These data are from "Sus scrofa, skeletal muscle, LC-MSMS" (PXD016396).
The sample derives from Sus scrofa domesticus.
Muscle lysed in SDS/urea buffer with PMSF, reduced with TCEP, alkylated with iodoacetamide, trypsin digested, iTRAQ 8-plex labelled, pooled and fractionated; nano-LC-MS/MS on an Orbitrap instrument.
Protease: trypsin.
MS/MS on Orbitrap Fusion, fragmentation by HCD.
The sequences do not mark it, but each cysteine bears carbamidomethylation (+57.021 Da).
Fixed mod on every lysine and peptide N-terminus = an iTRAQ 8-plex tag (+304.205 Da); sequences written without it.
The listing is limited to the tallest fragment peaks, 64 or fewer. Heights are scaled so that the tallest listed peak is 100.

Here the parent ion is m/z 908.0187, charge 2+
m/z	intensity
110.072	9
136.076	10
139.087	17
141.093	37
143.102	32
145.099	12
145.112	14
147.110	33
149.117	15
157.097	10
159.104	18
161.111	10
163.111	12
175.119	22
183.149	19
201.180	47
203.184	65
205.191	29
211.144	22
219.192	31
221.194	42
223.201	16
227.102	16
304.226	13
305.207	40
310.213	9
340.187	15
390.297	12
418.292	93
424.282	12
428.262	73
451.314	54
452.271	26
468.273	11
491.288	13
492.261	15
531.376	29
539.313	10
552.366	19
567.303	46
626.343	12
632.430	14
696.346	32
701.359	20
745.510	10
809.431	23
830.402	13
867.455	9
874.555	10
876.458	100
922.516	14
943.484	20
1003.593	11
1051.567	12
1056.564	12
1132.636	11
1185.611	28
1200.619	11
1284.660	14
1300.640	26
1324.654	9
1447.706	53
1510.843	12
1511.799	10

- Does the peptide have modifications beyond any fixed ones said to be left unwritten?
  None to report.

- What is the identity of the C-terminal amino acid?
  The residue is lysine (K).

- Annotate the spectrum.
  y1 +K	451.314
y2 +T	552.366
y8	1284.660
b1 +L	418.292
b2 +I	531.376
b3 +T	632.430
b4 +L	745.510
b5 +E	874.555
b6 +E	1003.593
b7 +E	1132.636
a1	390.297

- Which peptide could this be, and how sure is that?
  LITLEEEMTK (confidence 0.99)

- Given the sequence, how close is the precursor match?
  The calculated m/z comes out at 908.0233, for an error of -5.1 ppm.

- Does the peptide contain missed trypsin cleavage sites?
  Zero missed sites.

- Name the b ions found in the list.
  b1, b2, b3, b4, b5, b6 and b7.